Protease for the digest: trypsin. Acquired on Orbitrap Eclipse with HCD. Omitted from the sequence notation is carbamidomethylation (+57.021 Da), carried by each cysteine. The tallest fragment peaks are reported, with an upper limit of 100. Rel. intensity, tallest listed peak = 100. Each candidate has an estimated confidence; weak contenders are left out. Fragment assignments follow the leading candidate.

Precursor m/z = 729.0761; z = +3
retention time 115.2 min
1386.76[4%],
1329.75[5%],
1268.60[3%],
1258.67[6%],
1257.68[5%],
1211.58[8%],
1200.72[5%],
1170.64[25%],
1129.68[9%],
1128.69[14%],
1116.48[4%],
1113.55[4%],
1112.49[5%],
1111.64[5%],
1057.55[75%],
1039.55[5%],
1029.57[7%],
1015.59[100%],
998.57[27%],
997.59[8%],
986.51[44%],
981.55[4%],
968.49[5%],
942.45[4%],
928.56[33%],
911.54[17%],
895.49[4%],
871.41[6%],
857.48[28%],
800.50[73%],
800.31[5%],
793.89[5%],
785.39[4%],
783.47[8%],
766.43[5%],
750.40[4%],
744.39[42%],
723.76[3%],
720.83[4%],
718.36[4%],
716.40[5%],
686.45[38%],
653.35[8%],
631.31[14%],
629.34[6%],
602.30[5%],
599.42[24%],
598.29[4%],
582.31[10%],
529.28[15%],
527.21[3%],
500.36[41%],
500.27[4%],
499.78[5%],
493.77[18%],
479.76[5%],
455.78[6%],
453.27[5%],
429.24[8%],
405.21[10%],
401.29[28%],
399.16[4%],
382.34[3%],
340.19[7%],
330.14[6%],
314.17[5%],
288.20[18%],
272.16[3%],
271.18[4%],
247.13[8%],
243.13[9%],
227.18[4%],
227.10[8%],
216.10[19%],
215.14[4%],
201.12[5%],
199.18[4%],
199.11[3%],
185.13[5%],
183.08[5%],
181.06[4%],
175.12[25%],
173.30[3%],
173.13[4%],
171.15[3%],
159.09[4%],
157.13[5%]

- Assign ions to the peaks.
  y1 +R = 175.12, y2 +I = 288.20, y3 +I = 401.29, y4 +V = 500.36, y5 +V = 599.42, y6 +S = 686.45, y7 +N = 800.50, y8 +Q = 928.56, y9 +S = 1015.59, b3 +KFE = 405.21, b5 +PE = 631.31, b6 +I = 744.39, b7 +L = 857.48, b7^2 = 429.24, b8 +E = 986.51, b8^2 = 493.77, b9 +A = 1057.55, b9^2 = 529.28, b10 +I = 1170.64, b11 +S = 1257.68, b11^2 = 629.34, b13^2 +QN = 750.40, y2-NH3 = 271.18, y7-NH3 = 783.47, y8-NH3 = 911.54, y8-H2O^2 = 455.78, y9-H2O = 997.59, y9-NH3 = 998.57, y9-NH3^2 = 499.78, y10-NH3 = 1111.64, b9-H2O = 1039.55, b14-NH3^2 = 785.39, a6 = 716.40, a9 = 1029.57, int. AI-CO = 157.13, int. IS-CO = 173.13, int. AI = 185.13, int. EP-CO = 199.11, int. IL-CO = 199.18, int. IS = 201.12, int. EI-CO = 215.14, int. SQ = 216.10, int. EP = 227.10, int. IL = 227.18, int. EI = 243.13, int. AIS = 272.16, int. LEA = 314.17, int. SQN = 330.14, int. PEI = 340.19, int. PEIL = 453.27, int. PEILE = 582.31, int. PEILEA = 653.35, b11 13C = 1258.67

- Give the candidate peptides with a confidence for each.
  KFEPEILEAISQNSVVIIR
Conf.: 99%

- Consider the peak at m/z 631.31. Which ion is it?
  The ion b5 gives the peak at m/z 631.31; it corresponds to the first 5 residues (KFEPE), charge 1+.

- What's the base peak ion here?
  The peak at m/z 1015.59 is y9: the last 9 residues (SQNSVVIIR), charge 1+.

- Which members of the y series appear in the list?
  y1, y2, y3, y4, y5, y6, y7, y8 and y9.